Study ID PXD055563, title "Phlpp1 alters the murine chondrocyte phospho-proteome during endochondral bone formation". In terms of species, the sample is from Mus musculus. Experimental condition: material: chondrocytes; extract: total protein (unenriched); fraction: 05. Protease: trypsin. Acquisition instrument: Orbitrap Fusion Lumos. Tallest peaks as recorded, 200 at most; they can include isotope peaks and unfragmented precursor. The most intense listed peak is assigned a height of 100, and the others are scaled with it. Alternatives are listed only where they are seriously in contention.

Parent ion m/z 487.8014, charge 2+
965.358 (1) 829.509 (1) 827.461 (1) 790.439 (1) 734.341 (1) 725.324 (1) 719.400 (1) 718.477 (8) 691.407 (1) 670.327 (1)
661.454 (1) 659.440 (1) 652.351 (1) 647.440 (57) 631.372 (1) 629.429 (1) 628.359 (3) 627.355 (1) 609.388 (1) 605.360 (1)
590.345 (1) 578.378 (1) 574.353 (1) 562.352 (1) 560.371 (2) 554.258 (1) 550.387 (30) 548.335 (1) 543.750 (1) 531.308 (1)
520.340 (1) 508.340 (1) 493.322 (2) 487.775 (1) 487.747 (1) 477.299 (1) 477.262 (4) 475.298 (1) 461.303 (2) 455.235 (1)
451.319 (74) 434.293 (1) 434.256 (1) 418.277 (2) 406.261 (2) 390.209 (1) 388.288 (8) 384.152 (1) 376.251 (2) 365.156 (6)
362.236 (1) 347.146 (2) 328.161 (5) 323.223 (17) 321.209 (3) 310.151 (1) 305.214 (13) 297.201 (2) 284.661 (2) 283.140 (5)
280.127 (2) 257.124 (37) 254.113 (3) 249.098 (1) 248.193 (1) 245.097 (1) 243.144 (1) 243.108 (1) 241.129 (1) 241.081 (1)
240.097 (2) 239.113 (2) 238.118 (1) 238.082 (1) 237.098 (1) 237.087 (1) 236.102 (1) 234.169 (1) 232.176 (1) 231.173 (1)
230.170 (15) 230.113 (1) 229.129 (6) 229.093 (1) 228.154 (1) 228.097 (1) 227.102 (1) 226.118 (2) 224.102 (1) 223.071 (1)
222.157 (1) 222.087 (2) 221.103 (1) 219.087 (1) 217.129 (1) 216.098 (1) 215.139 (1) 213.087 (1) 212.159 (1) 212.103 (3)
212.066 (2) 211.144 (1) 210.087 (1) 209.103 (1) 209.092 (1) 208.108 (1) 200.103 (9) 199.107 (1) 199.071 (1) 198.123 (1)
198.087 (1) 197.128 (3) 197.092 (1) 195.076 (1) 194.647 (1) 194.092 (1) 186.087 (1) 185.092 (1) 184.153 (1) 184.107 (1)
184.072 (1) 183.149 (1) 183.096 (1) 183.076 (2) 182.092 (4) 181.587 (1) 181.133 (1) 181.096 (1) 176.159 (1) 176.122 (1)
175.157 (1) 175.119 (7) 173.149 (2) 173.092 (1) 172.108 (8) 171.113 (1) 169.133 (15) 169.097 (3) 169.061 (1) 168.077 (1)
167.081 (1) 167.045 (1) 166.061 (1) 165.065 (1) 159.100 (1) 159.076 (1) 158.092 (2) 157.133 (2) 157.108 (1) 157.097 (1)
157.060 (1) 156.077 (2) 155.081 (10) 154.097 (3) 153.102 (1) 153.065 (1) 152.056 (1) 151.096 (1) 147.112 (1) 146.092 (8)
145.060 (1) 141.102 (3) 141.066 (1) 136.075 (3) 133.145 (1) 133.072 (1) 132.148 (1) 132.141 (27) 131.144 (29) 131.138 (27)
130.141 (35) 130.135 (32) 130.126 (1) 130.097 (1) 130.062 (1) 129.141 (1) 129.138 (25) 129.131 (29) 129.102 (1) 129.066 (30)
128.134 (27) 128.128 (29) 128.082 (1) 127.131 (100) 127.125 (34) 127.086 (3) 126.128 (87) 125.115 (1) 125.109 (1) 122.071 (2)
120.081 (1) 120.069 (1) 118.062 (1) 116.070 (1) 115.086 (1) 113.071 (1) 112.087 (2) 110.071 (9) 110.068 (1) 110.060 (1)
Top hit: GAQAPVK(tmtpro)
Match probability: 85%
Modified residues: a TMTpro tag on K7; Chemical formula: C37[13C]7H76N10[15N]2O12; Calculated monoisotopic mass: 973.5881 Da; Mass error: +0.1 ppm; Share of listed intensity explained: 74%; Precursor neutral mass: 973.588 Da
What each peak is: reporter ion 126.13 | reporter ion 127.13 | reporter ion 127.13 | reporter ion 128.13 | reporter ion 128.13 | reporter ion 129.13 | reporter ion 129.14 | reporter ion 129.14 | reporter ion 130.14 | reporter ion 130.14 | reporter ion 131.14 | reporter ion 131.14 | reporter ion 132.14 | reporter ion 132.15 | reporter ion 133.15 | AP-28 internal 141.10 | AP internal 169.10 | PV-28 internal 169.13 | AQ-28 internal 172.11 | PV internal 197.13 | AQ internal 200.10 | a3 229.13 | b3-18 239.11 | b3-17 240.10 | b3 257.12 | tag ion 305.21 | b4-18 310.15 | b4 328.16 | y1-17 434.29 | y1 451.32 | y2 550.39 | y3-18 629.43 | y3 647.44 | y4 718.48 | y5-17 829.51